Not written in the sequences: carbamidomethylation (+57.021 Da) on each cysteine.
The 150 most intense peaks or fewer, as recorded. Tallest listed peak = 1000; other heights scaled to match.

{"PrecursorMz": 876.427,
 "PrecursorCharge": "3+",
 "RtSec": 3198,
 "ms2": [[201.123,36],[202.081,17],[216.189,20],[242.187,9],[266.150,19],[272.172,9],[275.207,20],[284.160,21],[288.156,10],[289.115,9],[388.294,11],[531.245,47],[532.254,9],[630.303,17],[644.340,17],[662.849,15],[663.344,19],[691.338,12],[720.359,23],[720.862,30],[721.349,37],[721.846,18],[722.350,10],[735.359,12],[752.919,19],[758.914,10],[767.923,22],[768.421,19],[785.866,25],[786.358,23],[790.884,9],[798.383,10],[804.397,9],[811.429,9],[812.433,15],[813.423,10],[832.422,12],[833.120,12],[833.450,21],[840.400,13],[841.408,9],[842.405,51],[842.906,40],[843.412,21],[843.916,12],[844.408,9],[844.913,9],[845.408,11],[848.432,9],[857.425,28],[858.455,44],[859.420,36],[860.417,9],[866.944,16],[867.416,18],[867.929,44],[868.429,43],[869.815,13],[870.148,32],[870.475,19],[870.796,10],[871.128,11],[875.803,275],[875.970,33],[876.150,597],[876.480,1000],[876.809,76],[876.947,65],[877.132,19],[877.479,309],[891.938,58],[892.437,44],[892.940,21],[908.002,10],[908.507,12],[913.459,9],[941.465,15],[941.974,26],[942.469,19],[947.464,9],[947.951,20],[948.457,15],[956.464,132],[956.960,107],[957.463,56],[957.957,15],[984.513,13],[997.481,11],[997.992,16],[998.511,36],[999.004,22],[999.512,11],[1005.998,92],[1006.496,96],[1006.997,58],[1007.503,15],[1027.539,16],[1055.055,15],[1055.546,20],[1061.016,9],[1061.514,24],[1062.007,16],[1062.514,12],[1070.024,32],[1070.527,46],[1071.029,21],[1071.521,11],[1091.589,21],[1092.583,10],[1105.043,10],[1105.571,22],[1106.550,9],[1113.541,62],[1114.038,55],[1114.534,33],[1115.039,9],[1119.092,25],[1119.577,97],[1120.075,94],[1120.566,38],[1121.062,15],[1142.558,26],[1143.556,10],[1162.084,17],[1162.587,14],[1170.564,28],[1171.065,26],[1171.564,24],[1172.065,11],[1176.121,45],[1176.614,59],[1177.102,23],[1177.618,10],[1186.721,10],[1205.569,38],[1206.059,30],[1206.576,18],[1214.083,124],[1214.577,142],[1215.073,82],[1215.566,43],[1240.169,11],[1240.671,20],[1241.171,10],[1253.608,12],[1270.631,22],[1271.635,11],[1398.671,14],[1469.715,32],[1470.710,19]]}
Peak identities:
ion	m/z
y2 +PR	272.172
y12²⁺	721.349
y13²⁺ +E	785.866
y14²⁺ +L	842.405
y15²⁺ +V	891.938
y16²⁺ +E	956.464
y17²⁺ +V	1005.998
y18²⁺ +Q	1070.024
y19²⁺ +S	1113.541
y20²⁺ +N	1170.564
y21²⁺ +S	1214.083
y22²⁺ +I	1270.631
b2 +SI	201.123
b3 +S	288.156
b8	845.408
y16-H2O²⁺	947.464
y16-NH3²⁺	947.951
y17-NH3²⁺	997.481
y18-H2O²⁺	1061.016
y18-NH3²⁺	1061.514
y19-NH3²⁺	1105.043
y21-NH3²⁺	1205.569
internal-SNS	289.115
y12²⁺ 13C	721.846
y12²⁺ 13C2	722.350
y14²⁺ 13C	842.906
y14²⁺ 13C2	843.412
y14²⁺ 13C3	843.916
y15²⁺ 13C	892.437
y15²⁺ 13C2	892.940
y16-NH3²⁺ 13C	948.457
y16²⁺ 13C	956.960
y16²⁺ 13C2	957.463
y16²⁺ 13C3	957.957
y17²⁺ 13C	1006.496
y17²⁺ 13C2	1006.997
y17²⁺ 13C3	1007.503
y18-NH3²⁺ 13C	1062.007
y18-NH3²⁺ 13C2	1062.514
y18²⁺ 13C	1070.527
y18²⁺ 13C2	1071.029
y18²⁺ 13C3	1071.521
y19²⁺ 13C	1114.038
y19²⁺ 13C2	1114.534
y19²⁺ 13C3	1115.039
y20²⁺ 13C	1171.065
y20²⁺ 13C2	1171.564
y20²⁺ 13C3	1172.065
y21²⁺ 13C	1214.577
y21²⁺ 13C2	1215.073
y21²⁺ 13C3	1215.566
Assignment: SISNSQVEVLENCGHSVVMERPR 99%
Chemical formula: C107H179N35O38S2
Monoisotopic mass: 2626.2592 Da
Intensity explained: 31%
Bond coverage: 12 of 22
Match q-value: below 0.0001
Residues whose order the peaks leave open: N12-R21, P22-R23

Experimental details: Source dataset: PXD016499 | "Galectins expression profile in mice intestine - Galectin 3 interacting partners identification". Sample source (organism): Mus musculus. Proteins were cut into peptides with trypsin. The experiment used HCD for fragmentation.